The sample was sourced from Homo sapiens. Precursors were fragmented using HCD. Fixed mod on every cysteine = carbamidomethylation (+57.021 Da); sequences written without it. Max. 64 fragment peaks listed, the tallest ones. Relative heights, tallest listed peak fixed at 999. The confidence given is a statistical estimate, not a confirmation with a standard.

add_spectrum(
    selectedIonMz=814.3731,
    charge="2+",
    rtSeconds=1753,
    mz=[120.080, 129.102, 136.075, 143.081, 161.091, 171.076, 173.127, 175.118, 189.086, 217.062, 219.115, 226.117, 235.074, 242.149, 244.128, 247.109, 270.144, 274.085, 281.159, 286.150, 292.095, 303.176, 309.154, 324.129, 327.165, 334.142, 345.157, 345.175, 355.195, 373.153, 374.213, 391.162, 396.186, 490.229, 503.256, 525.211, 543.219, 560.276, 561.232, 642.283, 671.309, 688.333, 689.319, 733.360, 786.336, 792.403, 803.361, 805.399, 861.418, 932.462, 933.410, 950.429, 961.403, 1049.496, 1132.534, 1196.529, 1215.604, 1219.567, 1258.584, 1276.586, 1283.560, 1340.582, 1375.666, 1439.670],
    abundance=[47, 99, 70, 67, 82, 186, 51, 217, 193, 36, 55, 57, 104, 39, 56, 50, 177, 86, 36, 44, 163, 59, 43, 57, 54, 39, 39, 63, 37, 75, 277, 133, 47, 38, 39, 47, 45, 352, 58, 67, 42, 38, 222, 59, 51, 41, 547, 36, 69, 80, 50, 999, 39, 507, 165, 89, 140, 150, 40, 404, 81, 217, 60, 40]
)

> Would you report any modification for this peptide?
Yes, it bears oxidation on M6.

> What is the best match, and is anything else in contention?
STVGSM(ox)VFNEGEAQR 99%

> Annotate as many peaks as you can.
  120.080 imm F
  161.091 a2
  171.076 b2-18
  175.118 y1
  189.086 b2
  217.062 int(SM(ox)-18)
  219.115 int(M(ox)V-28)
  226.117 int(VGS-18)
  235.074 int(SM(ox))
  244.128 int(VGS)
  247.109 int(M(ox)V)
  270.144 b3-18
  274.085 int(GSM(ox)-18)
  286.150 y2-17
  292.095 int(GSM(ox))
  303.176 y2
  327.165 b4-18
  334.142 int(SM(ox)V)
  345.175 b4
  374.213 y3
  391.162 int(FNE)
  490.229 int(VFNE)
  503.256 y4
  560.276 y5
  561.232 b6-18
  642.283 y11(2+)
  671.309 y6-18
  689.319 y6
  786.336 y7-17
  803.361 y7
  933.410 y8-17
  950.429 y8
  1049.496 y9
  1132.534 y10-64
  1196.529 y10
  1219.567 y11-64
  1276.586 y12-64
  1283.560 y11
  1340.582 y12